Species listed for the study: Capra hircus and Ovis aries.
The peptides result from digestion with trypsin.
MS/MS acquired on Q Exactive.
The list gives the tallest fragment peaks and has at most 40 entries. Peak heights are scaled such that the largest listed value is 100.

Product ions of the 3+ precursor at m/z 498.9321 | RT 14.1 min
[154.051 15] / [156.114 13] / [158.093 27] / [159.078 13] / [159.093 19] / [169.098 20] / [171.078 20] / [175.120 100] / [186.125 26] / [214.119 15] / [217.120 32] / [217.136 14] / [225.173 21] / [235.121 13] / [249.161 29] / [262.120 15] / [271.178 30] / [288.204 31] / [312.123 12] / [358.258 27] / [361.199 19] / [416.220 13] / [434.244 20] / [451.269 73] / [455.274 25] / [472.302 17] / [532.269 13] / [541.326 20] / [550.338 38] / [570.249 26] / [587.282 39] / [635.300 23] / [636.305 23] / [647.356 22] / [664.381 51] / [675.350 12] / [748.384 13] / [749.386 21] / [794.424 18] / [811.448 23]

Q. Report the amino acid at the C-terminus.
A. Arginine (R).

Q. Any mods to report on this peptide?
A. The answer is no.

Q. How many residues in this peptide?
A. The peptide is 13 residues long.

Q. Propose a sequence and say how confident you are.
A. KTGENGPFNVYLR, confident

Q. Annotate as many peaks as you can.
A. 158.093 y1-NH3, 159.078 TG internal, 175.120 y1, 186.125 NV-CO internal, 214.119 NV internal, 262.120 FN internal, 271.178 y2-NH3, 288.204 y2, 416.220 b4, 434.244 y3-NH3, 451.269 y3, 550.338 y4, 570.249 b6-NH3, 587.282 b6, 647.356 y5-NH3, 664.381 y5, 794.424 y6-NH3, 811.448 y6

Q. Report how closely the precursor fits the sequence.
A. Expected m/z 498.9282; deviation +7.9 ppm.